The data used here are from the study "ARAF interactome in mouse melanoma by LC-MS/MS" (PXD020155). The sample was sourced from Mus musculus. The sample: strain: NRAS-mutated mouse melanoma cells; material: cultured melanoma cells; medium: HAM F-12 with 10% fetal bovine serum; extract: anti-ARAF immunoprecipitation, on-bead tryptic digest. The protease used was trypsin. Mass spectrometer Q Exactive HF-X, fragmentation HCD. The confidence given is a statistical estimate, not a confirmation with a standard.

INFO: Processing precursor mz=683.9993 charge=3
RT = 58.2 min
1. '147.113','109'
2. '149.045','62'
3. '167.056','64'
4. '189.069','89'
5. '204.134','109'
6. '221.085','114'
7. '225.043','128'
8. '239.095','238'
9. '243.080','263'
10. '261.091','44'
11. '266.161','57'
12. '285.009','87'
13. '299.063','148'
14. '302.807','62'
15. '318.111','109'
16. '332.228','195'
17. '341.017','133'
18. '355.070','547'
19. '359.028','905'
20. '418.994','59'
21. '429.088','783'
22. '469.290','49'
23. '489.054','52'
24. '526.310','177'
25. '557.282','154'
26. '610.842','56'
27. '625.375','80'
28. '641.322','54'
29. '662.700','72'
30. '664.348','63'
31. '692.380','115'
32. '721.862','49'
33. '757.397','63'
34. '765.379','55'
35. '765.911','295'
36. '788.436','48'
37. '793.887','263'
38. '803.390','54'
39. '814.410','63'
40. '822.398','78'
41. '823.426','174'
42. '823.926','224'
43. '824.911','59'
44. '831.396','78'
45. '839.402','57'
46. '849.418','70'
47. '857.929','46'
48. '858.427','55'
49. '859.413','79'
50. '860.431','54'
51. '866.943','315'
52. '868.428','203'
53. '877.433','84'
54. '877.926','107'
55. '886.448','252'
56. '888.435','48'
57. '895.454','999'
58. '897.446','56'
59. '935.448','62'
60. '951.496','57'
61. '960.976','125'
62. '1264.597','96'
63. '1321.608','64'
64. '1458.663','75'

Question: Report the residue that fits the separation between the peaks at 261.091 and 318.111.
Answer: Delta = 57.020; match: glycine (G) (residue mass 57.021).

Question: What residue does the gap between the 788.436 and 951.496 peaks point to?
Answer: Spacing 163.060 -> tyrosine (Y), residue mass 163.063.

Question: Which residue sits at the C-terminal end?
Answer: Lysine [K].

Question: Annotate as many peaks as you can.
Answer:
y15++	895.454
y14++	866.943
y12++	765.911
b2-H2O	243.080
y15-H2O++	886.448
y13++ isotope	823.926
y3	332.228
y5	526.310
y13++	823.426
y16++	960.976
y11++	692.380
b3	318.111
y2	204.134
y1	147.113
y6	625.375
y13-H2O++	814.410
y12-NH3++	757.397
y8	951.496
y10++	610.842
y14-NH3++	858.427
y4	469.290
y7	788.436
y14-H2O++	857.929
b2	261.091

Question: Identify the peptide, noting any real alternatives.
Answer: (ac)-SMGSDFYLRYYVGHKGK, probability 99%

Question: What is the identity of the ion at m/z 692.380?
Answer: For m/z 692.380, the assignment is y11++: the last 11 residues (YLRYYVGHKGK), charge 2+.

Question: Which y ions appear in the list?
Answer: y1, y2, y3, y4, y5, y6, y7, y8, y10, y11, y12, y13, y14, y15 and y16.

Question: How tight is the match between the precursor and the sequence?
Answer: The error is -0.9 ppm, given a calculated m/z of 683.9999.

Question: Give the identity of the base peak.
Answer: Assignment for m/z 895.454: y15++, i.e. the last 15 residues (GSDFYLRYYVGHKGK), charge 2+.